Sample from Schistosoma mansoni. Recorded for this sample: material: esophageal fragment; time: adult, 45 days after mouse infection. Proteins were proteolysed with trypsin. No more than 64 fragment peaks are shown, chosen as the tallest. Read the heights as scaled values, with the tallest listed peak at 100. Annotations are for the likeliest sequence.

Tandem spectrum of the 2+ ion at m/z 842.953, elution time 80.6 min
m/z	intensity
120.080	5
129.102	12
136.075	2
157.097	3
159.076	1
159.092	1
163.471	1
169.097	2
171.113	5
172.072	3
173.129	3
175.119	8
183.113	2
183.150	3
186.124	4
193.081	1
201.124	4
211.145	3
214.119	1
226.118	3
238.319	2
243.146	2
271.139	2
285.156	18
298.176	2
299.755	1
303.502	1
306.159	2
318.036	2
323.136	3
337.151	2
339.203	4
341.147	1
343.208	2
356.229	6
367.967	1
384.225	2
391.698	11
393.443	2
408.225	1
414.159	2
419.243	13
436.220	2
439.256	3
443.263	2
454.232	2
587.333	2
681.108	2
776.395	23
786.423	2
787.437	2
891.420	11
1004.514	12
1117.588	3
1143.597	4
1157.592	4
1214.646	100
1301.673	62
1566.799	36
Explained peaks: {"175.12": "y1 +R", "306.16": "y2 +M", "419.24": "y3 +L", "776.40": "y6 +IED", "891.42": "y7 +D", "1004.51": "y8 +L", "1117.59": "y9 +L", "1214.65": "y10 +P", "1301.67": "y11 +S", "171.11": "b2 +LG", "285.16": "b3 +N", "384.23": "b4 +V", "454.23": "b5-NH3", "356.23": "a4", "172.07": "internal GN", "183.15": "internal PL-CO", "186.12": "internal NV-CO", "211.15": "internal PL", "214.12": "internal NV", "271.14": "internal GNV", "298.18": "internal SPL", "439.26": "internal PLLD"}
Proposed sequence: LGNVSPLLDIEDLMR (near certain)
Modifications: none; Explained intensity: 68%; Taxon: Schistosoma mansoni; Observed mass: 1683.891 Da; Stretches of unproven order: L1-G2, I10-D12